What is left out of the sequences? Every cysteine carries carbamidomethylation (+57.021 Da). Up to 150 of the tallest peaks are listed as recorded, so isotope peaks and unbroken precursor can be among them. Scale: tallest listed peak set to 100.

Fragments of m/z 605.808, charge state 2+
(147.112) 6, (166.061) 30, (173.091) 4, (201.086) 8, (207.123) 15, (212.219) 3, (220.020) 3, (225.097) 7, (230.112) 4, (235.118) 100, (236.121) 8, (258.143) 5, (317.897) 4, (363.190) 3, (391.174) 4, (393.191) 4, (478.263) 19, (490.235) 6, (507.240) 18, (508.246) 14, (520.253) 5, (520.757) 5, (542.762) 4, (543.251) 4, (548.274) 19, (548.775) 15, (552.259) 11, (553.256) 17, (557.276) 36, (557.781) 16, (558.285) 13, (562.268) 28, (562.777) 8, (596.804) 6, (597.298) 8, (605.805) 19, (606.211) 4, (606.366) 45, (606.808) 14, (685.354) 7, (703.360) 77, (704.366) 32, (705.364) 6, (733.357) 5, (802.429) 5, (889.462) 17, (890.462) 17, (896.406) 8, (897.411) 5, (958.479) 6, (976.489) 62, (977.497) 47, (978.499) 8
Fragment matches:
ion	m/z
y1	147.112
a2	207.123
internal-HS	225.097
b2	235.118
b2 13C	236.121
y2-18	258.143
y3	363.190
b4-18	391.174
b5-18	490.235
y5	507.240
y11-18(2+)	548.274
y11-18(2+) 13C	548.775
y11(2+)	557.276
y11(2+) 13C	557.781
y11(2+) 13C2	558.285
p-18(2+)	596.804
p-17(2+)	597.298
p(2+)	605.805
y7-18	685.354
y7	703.360
y7 13C	704.366
y7 13C2	705.364
y8	802.429
y9	889.462
y9 13C	890.462
y10-18	958.479
y10	976.489
y10 13C	977.497
y10 13C2	978.499
Possible sequences:
1) PHSSVPVGSSEK (0.99)
Mods: none | Chemical formula: C51H83N15O19 | Backbone bonds with an ion: 8 of 11 | Protein: Serine--tRNA ligase (serS, Q6MRK1) | Residues: 115-126 | Precursor neutral mass: 1209.601 Da | Stretches of unproven order: P6-V7, G8-S9, S10-E11

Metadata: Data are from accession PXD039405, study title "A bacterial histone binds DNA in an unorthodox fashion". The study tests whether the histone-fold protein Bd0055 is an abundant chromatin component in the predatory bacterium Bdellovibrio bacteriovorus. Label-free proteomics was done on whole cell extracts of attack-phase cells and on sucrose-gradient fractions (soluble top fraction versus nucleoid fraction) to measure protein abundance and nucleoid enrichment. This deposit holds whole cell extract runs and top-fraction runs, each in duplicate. Sample details: organism: Bdellovibrio bacteriovorus; material: cells; extract: whole cell extract; method: Q Exactive, HCD, 120 min gradient. Digestion was done with trypsin. Peptide fragmentation: HCD.